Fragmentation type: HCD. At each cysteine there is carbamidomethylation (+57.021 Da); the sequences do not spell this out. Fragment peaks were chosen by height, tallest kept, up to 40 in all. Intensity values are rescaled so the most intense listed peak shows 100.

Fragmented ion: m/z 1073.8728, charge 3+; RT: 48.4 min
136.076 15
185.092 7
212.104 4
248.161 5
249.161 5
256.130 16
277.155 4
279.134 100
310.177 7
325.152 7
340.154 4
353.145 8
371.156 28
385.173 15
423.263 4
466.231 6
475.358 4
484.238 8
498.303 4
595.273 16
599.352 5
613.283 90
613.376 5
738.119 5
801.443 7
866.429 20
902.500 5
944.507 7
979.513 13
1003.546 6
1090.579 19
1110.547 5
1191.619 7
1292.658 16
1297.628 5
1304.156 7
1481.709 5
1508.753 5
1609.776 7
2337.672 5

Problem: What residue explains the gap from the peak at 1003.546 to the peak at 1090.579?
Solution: Observed difference: 87.033. Matching residue: serine (S). Residue mass: 87.032.

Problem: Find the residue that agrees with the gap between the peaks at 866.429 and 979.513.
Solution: With a residue mass of 113.084, leucine or isoleucine (L/I) matches the gap of 113.084.

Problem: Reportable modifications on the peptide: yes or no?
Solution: Modifications to report: none.

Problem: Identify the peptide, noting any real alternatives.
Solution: {"PGTDLEPGVLMSAQTITSETTSTTTTTHITK": 0.99}

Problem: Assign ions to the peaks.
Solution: 248.161: y2+, 256.130: b3+, 353.145: b4-H2O+, 371.156: b4+, 466.231: b5-H2O+, 484.238: b5+, 498.303: y4+, 595.273: b6-H2O+, 599.352: y5+, 613.283: b6+, 801.443: y7+, 866.429: b9+, 902.500: y8+, 979.513: b10+, 1003.546: y9+, 1090.579: y10+, 1110.547: b11+, 1191.619: y11+, 1292.658: y12+, 1304.156: y25++, 1508.753: y14+, 1609.776: y15+